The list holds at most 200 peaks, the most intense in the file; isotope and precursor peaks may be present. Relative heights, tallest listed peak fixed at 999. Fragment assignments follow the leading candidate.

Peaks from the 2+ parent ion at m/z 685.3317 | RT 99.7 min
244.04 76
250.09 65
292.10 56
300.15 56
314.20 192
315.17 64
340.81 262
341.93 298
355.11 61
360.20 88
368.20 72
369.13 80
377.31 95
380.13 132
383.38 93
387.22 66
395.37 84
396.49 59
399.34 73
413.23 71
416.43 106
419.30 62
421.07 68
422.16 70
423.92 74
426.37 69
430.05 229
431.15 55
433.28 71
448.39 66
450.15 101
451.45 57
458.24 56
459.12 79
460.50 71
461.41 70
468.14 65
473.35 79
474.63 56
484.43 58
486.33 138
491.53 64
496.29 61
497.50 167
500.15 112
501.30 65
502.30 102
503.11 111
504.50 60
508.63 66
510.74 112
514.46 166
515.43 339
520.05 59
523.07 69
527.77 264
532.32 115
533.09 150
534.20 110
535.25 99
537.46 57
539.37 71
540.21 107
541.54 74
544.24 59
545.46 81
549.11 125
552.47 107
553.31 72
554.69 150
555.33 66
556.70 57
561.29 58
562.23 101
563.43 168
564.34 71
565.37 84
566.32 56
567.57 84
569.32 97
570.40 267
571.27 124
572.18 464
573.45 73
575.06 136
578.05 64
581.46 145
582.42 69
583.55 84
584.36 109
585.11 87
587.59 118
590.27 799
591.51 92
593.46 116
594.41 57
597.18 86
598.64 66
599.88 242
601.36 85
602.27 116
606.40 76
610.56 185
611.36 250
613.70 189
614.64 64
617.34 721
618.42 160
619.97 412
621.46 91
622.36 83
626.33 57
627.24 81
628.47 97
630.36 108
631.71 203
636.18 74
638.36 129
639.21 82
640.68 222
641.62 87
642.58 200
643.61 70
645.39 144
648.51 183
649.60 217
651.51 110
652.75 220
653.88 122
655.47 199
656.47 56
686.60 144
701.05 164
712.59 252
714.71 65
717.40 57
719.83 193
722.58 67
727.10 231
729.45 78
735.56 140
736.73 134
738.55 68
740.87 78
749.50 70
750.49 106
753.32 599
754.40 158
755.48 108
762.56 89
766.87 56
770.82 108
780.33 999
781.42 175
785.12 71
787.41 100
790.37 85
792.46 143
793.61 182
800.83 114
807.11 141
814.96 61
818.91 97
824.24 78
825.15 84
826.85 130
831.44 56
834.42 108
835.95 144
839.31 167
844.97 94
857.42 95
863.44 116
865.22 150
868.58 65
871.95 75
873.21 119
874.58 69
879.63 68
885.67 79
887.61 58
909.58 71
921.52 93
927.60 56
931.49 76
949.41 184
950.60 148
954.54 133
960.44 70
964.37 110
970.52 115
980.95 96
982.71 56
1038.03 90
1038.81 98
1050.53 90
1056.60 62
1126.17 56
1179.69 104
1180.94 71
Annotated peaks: 617.34 [y6], 780.33 [y7], 314.20 [b3], 590.27 [b5], 753.32 [b6], 949.41 [b8], 1050.53 [b9], 572.18 [b5-H2O], 931.49 [b8-H2O], 433.28 [a4], 562.23 [a5], 618.42 [y6 13C], 754.40 [b6 13C], 781.42 [y7 13C]
Candidate: DVVFEYPVTETA [firm, 98%]
Modified residues: none
Molecular formula: C63H92N12O22
Calculated mass: 1368.6449 Da
Mass error: +2.9 ppm
Explained intensity: 19%
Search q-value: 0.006
Order taken from the database: D1-V3, F4-E5, P7-V8, E10-A12

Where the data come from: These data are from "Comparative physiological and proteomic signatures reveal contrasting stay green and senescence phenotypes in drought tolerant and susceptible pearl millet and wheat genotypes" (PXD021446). The study covers Triticum aestivum and [Pennisetum] glaucum subsp. monodii. Recorded for this sample: extract: total protein, SDS-PAGE pre-fractionated, in-gel tryptic digest. Enzyme used for proteolysis: trypsin. Instrument: LTQ Orbitrap Elite (fragmentation by CID). The fragment scans are low resolution (about ±0.5 m/z).